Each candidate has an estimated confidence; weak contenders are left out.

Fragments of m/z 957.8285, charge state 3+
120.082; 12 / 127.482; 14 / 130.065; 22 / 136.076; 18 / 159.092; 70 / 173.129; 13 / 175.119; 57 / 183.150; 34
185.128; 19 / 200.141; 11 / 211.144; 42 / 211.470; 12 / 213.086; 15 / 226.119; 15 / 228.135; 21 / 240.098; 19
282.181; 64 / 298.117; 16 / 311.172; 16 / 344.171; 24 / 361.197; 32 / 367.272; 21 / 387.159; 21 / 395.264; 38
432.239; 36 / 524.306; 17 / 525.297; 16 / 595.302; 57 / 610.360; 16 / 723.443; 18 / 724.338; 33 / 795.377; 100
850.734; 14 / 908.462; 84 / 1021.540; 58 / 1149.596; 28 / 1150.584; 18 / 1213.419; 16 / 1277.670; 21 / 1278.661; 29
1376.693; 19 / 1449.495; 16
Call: LSQPLAIEAWQEEVQQLIAEYAWR
Reliability: high
Theoretical neutral mass: 2870.4603 Da
Precursor error: +1.2 ppm
Share of listed intensity explained: 77%
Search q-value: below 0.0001
Protein: Acetolactate synthase (ilvG, B4F1U0)
Residues: 322-345
Taxon: Proteus mirabilis
Neutral mass: 2870.464 Da
Assignments: 795.38 (y6), 908.46 (y7), 159.09 (W immonium), 282.18 (int PLA), 1021.54 (y8), 175.12 (y1), 595.30 (y4), 211.14 (int PL), 395.26 (int PLAI), 432.24 (y3), 183.15 (int PL-28), 724.34 (y5), 361.20 (y2), 1149.60 (y9), 344.17 (y2-17), 228.14 (int VQ), 1277.67 (y10), 185.13 (int LA), 723.44 (b7), 136.08 (Y immonium), 524.31 (int PLAIE), 610.36 (b6), 311.17 (b3-18), 226.12 (int QP), 173.13 (a2), 200.14 (int VQ-28)

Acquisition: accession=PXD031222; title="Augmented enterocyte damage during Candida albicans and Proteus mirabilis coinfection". Species listed for the study: Candida albicans and Proteus mirabilis HI4320. Recorded for this sample: strain: HI4320; medium: KBM cell culture medium; treatment: none (unconditioned medium); time: 5 h. Digestion enzyme: trypsin. These spectra were measured on Q Exactive HF.